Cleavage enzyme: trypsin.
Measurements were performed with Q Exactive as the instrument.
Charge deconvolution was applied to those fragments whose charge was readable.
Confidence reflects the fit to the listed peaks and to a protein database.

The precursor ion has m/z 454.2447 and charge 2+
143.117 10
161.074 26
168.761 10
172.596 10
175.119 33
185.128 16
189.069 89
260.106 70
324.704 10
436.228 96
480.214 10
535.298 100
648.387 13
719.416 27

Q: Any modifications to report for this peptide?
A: Modifications to report: none.

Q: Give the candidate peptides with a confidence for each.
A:
  GMALVGFGR (99%)

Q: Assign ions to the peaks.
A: 175.119 = y(1), 436.228 = y(4), 535.298 = y(5), 648.387 = y(6), 719.416 = y(7), 189.069 = b(2), 260.106 = b(3), 161.074 = a(2), 185.128 = int AL

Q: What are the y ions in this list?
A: y1, y4, y5, y6 and y7.

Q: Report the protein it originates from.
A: Splicing factor 3B subunit 3 (teg-4, O44985), residues 960 to 968.

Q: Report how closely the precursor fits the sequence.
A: The calculated m/z is 454.2446, so the error is +0.3 ppm.